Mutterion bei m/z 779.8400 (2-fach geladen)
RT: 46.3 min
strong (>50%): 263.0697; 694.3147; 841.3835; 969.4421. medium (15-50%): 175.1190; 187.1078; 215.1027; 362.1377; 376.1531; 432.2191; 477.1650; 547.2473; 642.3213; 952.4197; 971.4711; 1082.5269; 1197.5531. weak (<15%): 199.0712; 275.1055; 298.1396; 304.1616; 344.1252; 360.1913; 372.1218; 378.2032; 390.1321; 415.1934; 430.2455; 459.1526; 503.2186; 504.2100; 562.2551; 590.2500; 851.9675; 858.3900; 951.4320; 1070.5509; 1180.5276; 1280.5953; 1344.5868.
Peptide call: DVM[Oxidation]DLQFFDQER (0.90)
Modified residues: oxidation on M3; Chemical formula: C67H99N17O24S; Intensity explained: 86%; Bond coverage: 10 of 11; From protein: Nucleoporin Nup43 (NUP43, Q8NFH3); Location: 76-87; Protein's organism: Homo sapiens; Order not shown by the fragments: D1-V2
Explained peaks: 175.1190 is y1+, 304.1616 is y2+, 432.2191 is y3+, 547.2473 is y4+, 694.3147 is y5+, 841.3835 is y6+, 969.4421 is y7+, 1082.5269 is y8+, 1197.5531 is y9+, 1344.5868 is y10+, 215.1027 is b2+, 362.1377 is b3+, 477.1650 is b4+, 590.2500 is b5+, 415.1934 is y3-NH3+, 951.4320 is y7-H2O+, 952.4197 is y7-NH3+, 1180.5276 is y9-NH3+, 1280.5953 is y10-CH4SO+, 298.1396 is b3-CH4SO+, 344.1252 is b3-H2O+, 459.1526 is b4-H2O+, 187.1078 is a2+, 562.2551 is a5+, 263.0697 is M[Oxidation]D internal, 376.1531 is M[Oxidation]DL internal, 504.2100 is M[Oxidation]DLQ internal

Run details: Source organism: Homo sapiens. Fragmentation was carried out by HCD.